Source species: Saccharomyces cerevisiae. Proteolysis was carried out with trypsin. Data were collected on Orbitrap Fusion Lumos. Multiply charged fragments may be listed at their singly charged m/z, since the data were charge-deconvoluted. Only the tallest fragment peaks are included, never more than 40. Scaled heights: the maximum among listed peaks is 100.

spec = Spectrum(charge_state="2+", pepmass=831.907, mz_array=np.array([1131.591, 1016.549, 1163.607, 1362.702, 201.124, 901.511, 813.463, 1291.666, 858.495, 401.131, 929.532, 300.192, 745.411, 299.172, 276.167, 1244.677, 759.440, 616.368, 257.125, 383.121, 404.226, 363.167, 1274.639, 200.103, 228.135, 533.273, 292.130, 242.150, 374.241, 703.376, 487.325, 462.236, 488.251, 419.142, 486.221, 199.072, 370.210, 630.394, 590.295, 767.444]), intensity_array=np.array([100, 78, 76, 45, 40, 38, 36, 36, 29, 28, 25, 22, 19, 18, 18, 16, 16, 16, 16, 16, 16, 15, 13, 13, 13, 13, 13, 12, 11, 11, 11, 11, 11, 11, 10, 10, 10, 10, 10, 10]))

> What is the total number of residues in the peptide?
15 amino acid residues.

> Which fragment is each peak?
374.241 y3 +NLK, 487.325 y4 +L, 616.368 y5 +E, 745.411 y6 +E, 858.495 y7 +L, 929.532 y8 +A, 1131.591 y10 +DS, 1244.677 y11 +I, 419.142 b4, 199.072 b2-H2O, 401.131 b4-H2O, 486.221 EELN internal

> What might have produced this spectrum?
ESDSIDSALEELNLK (prob. 99%)

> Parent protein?
Transcriptional regulatory protein LGE1 (LGE1, Q02796), residues 282 to 296.

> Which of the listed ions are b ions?
b4.

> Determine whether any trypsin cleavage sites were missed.
None present.

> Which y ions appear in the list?
y3, y4, y5, y6, y7, y8, y10 and y11.